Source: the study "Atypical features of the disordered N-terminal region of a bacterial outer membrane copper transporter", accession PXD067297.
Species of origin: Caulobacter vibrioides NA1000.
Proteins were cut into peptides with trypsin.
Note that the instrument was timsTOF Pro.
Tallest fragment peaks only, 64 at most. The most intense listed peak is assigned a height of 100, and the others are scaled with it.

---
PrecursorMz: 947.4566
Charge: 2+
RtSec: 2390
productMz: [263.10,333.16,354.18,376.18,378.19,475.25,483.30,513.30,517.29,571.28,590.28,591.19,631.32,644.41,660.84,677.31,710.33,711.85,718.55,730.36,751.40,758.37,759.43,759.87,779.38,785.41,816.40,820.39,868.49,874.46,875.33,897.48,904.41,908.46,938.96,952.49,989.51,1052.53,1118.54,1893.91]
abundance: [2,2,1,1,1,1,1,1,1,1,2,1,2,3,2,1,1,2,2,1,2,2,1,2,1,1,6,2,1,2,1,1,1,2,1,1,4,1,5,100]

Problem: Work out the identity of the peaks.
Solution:
y5: 644.41
y6: 759.43
y7: 874.46
y8: 989.51
y9: 1118.54
y12²⁺: 710.33
y13²⁺: 759.87
y14²⁺: 816.40
b2: 263.10
b3: 376.18
b4: 475.25
b5: 590.28
b6: 677.31
b7-H2O: 758.37
p: 1893.91

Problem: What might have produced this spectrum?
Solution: FDLVDSVEDDDLKVER, probability 99%

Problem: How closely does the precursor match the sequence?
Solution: Error -0.9 ppm vs. calculated m/z 947.4575.

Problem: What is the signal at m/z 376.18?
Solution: That's b3 at m/z 376.18, in other words the first 3 residues (FDL), charge 1+.

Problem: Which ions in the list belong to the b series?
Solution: b2, b3, b4, b5 and b6.

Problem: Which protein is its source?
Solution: HesB protein family (CCNA_02088, A0A0H3C9R3), residues 45 to 60.